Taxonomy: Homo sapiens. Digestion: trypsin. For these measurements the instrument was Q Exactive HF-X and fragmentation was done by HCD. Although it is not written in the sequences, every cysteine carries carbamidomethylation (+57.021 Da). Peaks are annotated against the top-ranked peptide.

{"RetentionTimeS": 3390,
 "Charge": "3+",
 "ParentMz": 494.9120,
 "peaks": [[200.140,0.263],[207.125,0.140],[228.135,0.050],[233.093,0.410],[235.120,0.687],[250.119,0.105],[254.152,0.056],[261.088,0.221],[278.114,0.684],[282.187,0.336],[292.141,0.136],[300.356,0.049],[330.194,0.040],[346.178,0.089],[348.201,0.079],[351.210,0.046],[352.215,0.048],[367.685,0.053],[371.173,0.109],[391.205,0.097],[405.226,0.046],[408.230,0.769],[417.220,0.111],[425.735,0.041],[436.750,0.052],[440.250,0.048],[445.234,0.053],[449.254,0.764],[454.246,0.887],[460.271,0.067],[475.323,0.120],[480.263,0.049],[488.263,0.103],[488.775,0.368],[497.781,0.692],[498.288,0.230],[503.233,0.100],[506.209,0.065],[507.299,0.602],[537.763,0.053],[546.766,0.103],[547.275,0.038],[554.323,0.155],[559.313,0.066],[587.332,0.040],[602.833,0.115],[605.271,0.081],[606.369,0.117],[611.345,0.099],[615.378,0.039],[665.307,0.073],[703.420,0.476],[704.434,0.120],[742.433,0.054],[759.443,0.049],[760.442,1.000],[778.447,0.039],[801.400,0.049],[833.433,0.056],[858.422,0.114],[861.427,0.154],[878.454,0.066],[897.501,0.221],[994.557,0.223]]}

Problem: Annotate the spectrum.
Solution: 282.187 -> y2 +TR[Label:13C(6)], 506.209 -> y4 +GS[Phospho], 605.271 -> y5 +V, 801.400 -> y7 +PV, 858.422 -> y8 +G, 546.766 -> y10(2+) +PH, 278.114 -> b2 +YN, 391.205 -> b3 +I, 878.454 -> b8, 351.210 -> y3-H3PO4, 408.230 -> y4-H3PO4, 507.299 -> y5-H3PO4, 254.152 -> y5-H3PO4(2+), 606.369 -> y6-H3PO4, 703.420 -> y7-H3PO4, 352.215 -> y7-H3PO4(2+), 760.442 -> y8-H3PO4, 897.501 -> y9-H3PO4, 449.254 -> y9-H3PO4(2+), 994.557 -> y10-H3PO4, 497.781 -> y10-H3PO4(2+), 537.763 -> y10-H2O(2+), 554.323 -> y11-H3PO4(2+), 611.345 -> y12-H3PO4(2+), 261.088 -> b2-NH3, 665.307 -> b6-NH3, 861.427 -> b8-NH3, 480.263 -> b9-H2O(2+), 250.119 -> a2, 200.140 -> int(NI-CO), 207.125 -> int(PH-CO), 228.135 -> int(NI), 235.120 -> int(PH), 292.141 -> int(PHG), 348.201 -> int(IPH), 405.226 -> int(IPHG), 488.263 -> int(PHGPV), 587.332 -> int(PHGPVV)

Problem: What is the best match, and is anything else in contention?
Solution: YNIPHGPVVGS[Phospho]TR[Label:13C(6)]
Confidence in the match: confident

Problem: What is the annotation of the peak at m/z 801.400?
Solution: m/z 801.400 is y7: the last 7 residues (PVVGSTR), charge 1+.

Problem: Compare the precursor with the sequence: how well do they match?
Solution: Compared with the calculated m/z (494.9114), the error amounts to +1.2 ppm.

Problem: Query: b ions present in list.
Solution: b2, b3 and b8.

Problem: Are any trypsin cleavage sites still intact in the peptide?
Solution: No.